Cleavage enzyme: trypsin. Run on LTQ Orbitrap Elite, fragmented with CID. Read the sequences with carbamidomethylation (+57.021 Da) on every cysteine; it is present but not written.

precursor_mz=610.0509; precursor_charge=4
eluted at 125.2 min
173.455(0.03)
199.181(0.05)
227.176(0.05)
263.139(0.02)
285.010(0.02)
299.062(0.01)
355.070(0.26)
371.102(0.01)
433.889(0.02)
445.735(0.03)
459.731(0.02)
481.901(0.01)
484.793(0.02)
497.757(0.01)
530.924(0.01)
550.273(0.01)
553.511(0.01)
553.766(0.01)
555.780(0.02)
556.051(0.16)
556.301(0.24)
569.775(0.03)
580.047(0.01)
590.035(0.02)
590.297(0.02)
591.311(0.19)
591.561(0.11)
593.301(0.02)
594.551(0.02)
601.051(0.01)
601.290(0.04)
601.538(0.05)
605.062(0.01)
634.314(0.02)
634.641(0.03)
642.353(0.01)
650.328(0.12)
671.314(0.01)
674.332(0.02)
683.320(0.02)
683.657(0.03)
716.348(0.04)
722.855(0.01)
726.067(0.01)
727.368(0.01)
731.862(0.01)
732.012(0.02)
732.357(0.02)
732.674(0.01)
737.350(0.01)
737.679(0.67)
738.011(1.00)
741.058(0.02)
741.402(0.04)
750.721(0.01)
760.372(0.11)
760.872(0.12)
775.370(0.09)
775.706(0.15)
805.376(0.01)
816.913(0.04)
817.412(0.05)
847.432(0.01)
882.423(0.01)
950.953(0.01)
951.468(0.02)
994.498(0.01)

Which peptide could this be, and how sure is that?
LLYM[+15.9949]HMLGYPAHFGQLECLK [fairly high]

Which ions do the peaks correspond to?
a(2) (199.181); b(2) (227.176); y(11)^3+ (433.889); b(7)^2+ (459.731); b(12)^3+ (481.901); y(8)^2+ (497.757); b(13)^3+ (530.924); y(18)^4+ (553.511); y(18)^4+ isotope (553.766); b(9)^2+ (569.775); y(16)^3+ (634.314); y(11)^2+ (650.328); b(5) (674.332); y(17)^3+ (683.320); y(17)^3+ isotope (683.657); y(12)-H2O^2+ (722.855); y(12)^2+ (731.862); y(18)^3+ (737.679); y(18)^3+ isotope (738.011); y(13)^2+ (760.372); y(13)^2+ isotope (760.872); y(19)^3+ (775.370); y(19)^3+ isotope (775.706); b(6) (805.376); y(14)^2+ (816.913); y(14)^2+ isotope (817.412); y(7) (847.432); y(15)^2+ (882.423); y(16)^2+ (950.953); y(8) (994.498)